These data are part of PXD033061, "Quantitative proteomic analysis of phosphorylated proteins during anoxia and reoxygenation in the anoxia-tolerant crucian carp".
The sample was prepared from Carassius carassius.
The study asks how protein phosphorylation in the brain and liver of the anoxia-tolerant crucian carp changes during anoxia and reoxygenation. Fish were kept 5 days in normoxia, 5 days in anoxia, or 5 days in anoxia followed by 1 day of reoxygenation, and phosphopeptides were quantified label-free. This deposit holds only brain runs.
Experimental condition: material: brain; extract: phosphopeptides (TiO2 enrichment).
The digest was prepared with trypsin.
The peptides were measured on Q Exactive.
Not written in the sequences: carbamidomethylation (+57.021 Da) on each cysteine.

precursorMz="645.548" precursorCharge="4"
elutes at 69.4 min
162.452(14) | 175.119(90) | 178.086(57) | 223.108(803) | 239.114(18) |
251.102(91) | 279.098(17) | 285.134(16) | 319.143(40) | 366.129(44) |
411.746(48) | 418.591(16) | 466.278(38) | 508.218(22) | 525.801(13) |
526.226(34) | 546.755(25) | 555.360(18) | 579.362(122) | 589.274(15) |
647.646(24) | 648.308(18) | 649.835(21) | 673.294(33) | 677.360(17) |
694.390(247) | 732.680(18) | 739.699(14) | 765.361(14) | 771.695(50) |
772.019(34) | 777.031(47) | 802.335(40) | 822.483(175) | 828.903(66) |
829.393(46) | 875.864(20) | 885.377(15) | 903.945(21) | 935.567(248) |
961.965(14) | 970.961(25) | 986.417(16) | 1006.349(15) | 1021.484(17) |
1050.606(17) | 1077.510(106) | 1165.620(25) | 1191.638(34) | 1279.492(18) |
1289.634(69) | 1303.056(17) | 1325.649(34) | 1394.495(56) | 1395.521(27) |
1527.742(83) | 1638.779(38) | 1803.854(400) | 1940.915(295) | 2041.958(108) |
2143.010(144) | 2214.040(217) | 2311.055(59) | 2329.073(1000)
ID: SYDATTHFETTCDDIKDIYKR, probability 0.99
Modifications: only the fixed ones
Molecular formula: C111H167N29O40S
Calculated monoisotopic mass: 2578.1646 Da
Neutral mass: 2578.163 Da
Matched peaks:
mz,ion
175.119,y1
223.108,a2
239.114,TH internal
251.102,b2
279.098,YD internal
285.134,HF internal
366.129,b3
411.746,y6++
466.278,y3
525.801,y8++
579.362,y4
647.646,y15+++
677.360,y5-NH3
694.390,y5
777.031,y19+++
822.483,y6
828.903,y13++
935.567,y7
961.965,y15-H2O++
970.961,y15++
1021.484,y16++
1165.620,y9
1325.649,y10
1527.742,y12
1638.779,y13-H2O
1803.854,y14
1940.915,y15
2041.958,y16
2143.010,y17
2214.040,y18
2311.055,y19-H2O
2329.073,y19